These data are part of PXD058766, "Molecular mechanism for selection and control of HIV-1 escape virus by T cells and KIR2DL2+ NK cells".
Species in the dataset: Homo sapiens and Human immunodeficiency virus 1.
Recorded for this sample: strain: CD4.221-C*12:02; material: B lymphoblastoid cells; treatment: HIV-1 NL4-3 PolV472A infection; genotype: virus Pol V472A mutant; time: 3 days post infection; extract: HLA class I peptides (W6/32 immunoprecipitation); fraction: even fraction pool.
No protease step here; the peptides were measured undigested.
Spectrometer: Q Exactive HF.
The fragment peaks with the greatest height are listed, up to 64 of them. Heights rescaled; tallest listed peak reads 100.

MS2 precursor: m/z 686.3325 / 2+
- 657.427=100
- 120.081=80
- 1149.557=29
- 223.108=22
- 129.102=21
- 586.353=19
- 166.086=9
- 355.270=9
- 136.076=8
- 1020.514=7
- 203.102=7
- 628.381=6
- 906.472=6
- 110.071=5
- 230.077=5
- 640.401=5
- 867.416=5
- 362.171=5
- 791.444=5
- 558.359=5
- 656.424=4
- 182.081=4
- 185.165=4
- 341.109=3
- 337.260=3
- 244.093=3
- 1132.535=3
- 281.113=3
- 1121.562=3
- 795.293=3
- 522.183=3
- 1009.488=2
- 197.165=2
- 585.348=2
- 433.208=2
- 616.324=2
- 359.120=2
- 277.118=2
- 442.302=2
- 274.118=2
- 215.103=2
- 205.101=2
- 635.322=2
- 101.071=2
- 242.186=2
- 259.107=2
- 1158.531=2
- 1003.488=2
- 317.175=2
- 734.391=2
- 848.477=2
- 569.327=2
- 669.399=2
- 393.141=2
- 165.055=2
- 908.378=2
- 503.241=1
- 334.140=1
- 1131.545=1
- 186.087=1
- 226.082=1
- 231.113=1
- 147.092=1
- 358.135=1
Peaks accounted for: Imm-F = 120.081, b(9) = 1149.557, y(2) = 223.108, b(3) = 355.270, Imm-Y = 136.076, b(8) = 1020.514, b(5) = 628.381, b(7) = 906.472, internal DN = 230.077, b(6) = 791.444, internal DNE-H2O = 341.109, b(3)-H2O = 337.260, internal NE = 244.093, b(9)-NH3 = 1132.535, a(9) = 1121.562, internal YDNE = 522.183, internal DNE = 359.120, internal EF = 277.118, b(4) = 442.302, internal SW = 274.118, b(2) = 242.186, internal EF-H2O = 259.107, b(8)-NH3 = 1003.488, internal YDN = 393.141, y(3)-H2O = 334.140, b(9)-H2O = 1131.545, internal NE-H2O = 226.082
Interpretation: KLISWYDNEFG
Match confidence: high
Modifications: none | Molecular formula: C65H90N14O19 | Mass error: -0.2 ppm | Share of listed intensity explained: 48% | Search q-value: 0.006 | Neutral mass: 1370.650 Da | Residues whose order the peaks leave open: K1-L2, F10-G11